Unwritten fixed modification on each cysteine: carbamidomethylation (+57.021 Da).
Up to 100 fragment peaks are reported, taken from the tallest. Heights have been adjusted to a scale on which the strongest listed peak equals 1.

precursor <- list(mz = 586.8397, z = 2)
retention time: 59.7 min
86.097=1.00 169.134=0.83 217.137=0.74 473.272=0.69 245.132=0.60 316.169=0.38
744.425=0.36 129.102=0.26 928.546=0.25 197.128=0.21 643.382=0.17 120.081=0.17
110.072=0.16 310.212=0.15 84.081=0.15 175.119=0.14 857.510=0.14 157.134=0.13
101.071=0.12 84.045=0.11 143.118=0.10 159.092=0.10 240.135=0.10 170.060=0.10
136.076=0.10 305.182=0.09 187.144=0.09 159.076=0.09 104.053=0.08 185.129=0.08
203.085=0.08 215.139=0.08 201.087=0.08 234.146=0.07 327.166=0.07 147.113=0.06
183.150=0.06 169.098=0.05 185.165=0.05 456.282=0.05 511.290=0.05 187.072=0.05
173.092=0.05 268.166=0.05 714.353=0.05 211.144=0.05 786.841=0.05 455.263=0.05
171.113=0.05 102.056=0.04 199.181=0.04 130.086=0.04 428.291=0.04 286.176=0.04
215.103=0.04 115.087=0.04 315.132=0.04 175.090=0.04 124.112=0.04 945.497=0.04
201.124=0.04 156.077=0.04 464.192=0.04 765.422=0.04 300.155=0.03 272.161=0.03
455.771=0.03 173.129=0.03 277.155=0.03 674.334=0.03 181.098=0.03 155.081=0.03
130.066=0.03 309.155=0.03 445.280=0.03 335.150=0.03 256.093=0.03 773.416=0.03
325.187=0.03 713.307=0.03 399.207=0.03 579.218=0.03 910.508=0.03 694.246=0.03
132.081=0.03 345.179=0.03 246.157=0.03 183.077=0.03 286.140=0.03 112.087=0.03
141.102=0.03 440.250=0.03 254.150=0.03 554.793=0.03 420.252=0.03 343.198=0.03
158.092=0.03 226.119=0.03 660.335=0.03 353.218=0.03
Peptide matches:
1) LMALTGLPAASK 0.99
Molecular formula: C52H93N13O15S
Monoisotopic mass: 1171.6635 Da
Matched intensity: 64%
Backbone bonds with an ion: 8 of 11
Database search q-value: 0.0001
Protein's organism: Myxococcus xanthus
Fragment ions: imm(L/I) = 86.097, a2 = 217.137, y5 = 473.272, b2 = 245.132, b3 = 316.169, y8 = 744.425, y1-H2O = 129.102, y10 = 928.546, int LT-H2O = 197.128, y7 = 643.382, imm(K-NH3) = 84.081, y9 = 857.510, int AL-CO = 157.134, int GL-CO = 143.118, int PAA = 240.135, y3 = 305.182, int LT-CO = 187.144, int TG = 159.076, imm(M) = 104.053, int AL = 185.129, int MA = 203.085, int LT = 215.139, y2 = 234.146, int PAAS = 327.166, y1 = 147.113, int LP-CO = 183.150, int PA = 169.098, int GLP = 268.166, int LP = 211.144, y5-H2O = 455.263, int GL = 171.113, y1-NH3 = 130.086, int ALT = 286.176, int MA-CO = 175.090, int LTG = 272.161, y10-H2O++ = 455.771, int PA-CO = 141.102, int LTG-H2O = 254.150, y9-H2O++ = 420.252, int ALTG = 343.198, int LPAA = 353.218

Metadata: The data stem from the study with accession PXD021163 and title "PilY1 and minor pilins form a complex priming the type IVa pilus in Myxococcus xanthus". Derived from Myxococcus xanthus DK 1622. The sample: strain: DK1622 derivative. Protein digestion was performed with trypsin. MS/MS acquired on Q Exactive.